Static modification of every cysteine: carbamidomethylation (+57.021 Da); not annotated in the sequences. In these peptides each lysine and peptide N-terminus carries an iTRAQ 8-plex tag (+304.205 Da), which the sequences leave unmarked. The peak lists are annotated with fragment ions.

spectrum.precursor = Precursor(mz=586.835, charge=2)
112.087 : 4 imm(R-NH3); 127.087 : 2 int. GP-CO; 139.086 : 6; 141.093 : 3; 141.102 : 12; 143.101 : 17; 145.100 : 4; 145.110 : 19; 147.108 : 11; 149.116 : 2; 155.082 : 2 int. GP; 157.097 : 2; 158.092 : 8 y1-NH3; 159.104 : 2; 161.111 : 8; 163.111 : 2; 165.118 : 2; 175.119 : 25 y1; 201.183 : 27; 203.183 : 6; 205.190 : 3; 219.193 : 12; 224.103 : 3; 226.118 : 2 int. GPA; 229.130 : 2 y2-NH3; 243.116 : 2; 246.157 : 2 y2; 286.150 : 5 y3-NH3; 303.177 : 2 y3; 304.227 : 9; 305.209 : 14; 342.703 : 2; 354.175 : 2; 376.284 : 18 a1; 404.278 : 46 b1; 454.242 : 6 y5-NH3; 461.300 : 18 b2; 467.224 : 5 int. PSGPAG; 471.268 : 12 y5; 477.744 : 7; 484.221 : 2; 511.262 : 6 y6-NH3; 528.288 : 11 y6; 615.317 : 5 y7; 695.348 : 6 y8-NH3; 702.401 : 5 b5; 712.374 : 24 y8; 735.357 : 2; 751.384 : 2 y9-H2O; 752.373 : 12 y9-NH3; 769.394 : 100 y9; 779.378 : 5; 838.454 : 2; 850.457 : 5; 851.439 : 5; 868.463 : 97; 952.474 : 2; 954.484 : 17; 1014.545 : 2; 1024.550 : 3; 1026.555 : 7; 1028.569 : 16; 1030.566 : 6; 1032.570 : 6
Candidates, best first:
  VGPSGPAGAR [99%]
Protein's organism: Ctenopharyngodon idella | Neutral mass: 1171.655 Da | Residues whose order the peaks leave open: P6-A7

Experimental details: The protease here was trypsin. Measurements were performed with Q Exactive as the instrument.